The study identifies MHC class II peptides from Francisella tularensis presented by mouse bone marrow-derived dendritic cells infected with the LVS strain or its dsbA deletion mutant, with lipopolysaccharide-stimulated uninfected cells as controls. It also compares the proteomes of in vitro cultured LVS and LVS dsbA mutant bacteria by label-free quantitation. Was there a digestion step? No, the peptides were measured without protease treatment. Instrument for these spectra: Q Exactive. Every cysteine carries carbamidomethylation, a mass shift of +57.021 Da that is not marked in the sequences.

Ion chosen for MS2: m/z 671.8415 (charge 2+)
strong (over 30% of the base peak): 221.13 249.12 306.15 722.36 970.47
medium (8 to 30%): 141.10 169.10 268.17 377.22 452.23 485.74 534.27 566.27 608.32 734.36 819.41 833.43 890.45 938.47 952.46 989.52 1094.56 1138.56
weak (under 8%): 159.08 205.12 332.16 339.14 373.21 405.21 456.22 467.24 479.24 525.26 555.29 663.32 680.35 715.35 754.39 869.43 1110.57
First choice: TFGVSGGHINPAVS, probability 90%
Chemical formula: C59H91N17O19
Mass error: +0.5 ppm
Explained intensity: 70%
Backbone bonds with an ion: 6 of 13
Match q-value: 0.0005
Protein match: Aquaporin-9 (Aqp9, Q9JJJ3)
Taxon: Mus musculus
Order taken from the database: T1-F2, S5-N10, V13-S14
Peak identities: 141.10 [internal PA-CO], 169.10 [internal PA], 205.12 [y2+], 221.13 [a2+], 249.12 [b2+], 268.17 [internal PAV], 306.15 [b3+], 339.14 [internal SGGH], 373.21 [y4+], 377.22 [a4+], 405.21 [b4+], 485.74 [b10++], 525.26 [b11-H2O++], 534.27 [b11++], 663.32 [parent-NH3++], 833.43 [y9-H2O+], 938.47 [y10+], 952.46 [b10-H2O+], 970.47 [b10+], 1094.56 [y12+], 1110.57 [a12+], 1138.56 [b12+]